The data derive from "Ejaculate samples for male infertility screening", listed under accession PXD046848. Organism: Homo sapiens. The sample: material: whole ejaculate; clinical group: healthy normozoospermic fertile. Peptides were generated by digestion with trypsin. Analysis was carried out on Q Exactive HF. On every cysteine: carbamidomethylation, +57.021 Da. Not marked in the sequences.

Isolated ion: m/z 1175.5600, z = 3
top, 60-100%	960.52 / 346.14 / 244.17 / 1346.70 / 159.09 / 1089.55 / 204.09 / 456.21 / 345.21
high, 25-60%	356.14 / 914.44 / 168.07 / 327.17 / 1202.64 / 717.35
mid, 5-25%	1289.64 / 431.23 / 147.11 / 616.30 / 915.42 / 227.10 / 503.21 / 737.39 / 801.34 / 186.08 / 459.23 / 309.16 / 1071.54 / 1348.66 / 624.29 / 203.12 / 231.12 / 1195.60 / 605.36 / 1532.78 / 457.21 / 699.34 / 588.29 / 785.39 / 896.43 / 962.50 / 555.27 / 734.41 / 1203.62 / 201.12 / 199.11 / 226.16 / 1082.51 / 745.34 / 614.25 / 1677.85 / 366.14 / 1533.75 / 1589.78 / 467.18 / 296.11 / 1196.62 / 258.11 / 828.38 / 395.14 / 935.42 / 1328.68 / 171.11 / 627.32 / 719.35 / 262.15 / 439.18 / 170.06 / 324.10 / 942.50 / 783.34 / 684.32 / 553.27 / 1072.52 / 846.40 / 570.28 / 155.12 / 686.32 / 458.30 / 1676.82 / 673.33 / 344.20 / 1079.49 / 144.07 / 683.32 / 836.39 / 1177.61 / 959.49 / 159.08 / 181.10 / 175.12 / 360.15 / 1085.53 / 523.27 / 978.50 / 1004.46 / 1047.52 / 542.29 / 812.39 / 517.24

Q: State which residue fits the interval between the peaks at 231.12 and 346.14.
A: The spacing of 115.02 matches aspartate (D), whose residue mass is 115.03.

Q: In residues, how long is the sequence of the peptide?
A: Peptide length = 32 residues.

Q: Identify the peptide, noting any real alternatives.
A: VMDLPTQEPALGTTCYASGWGSIEPEEFLTPK [secure, 99%]

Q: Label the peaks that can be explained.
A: 147.11 (y1) | 159.08 (internal GT) | 159.09 (W immonium) | 171.11 (internal LG) | 181.10 (internal PT-H2O) | 199.11 (internal PT) | 201.12 (internal SI) | 203.12 (a2) | 226.16 (y2-H2O) | 227.10 (internal EP) | 231.12 (b2) | 244.17 (y2) | 258.11 (internal QE) | 296.11 (internal CY-CO) | 309.16 (internal PTQ-H2O) | 324.10 (internal CY) | 327.17 (internal PTQ) | 345.21 (y3) | 346.14 (b3) | 356.14 (internal EPE) | 431.23 (a4) | 456.21 (internal PTQE) | 458.30 (y4) | 459.23 (b4) | 503.21 (internal PEEF) | 605.36 (y5) | 616.30 (internal PEEFL) | 717.35 (internal PEEFLT) | 734.41 (y6) | 785.39 (b7) | 896.43 (b8-H2O) | 914.44 (b8) | 942.50 (y8-H2O) | 960.52 (y8) | 1071.54 (y9-H2O) | 1072.52 (y9-NH3) | 1082.51 (b10) | 1089.55 (y9) | 1177.61 (b11-H2O) | 1195.60 (b11) | 1202.64 (y10) | 1289.64 (y11) | 1328.68 (y12-H2O) | 1346.70 (y12) | 1532.78 (y13) | 1533.75 (y28^2) | 1589.78 (y14) | 1676.82 (y15)

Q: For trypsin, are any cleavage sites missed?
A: None.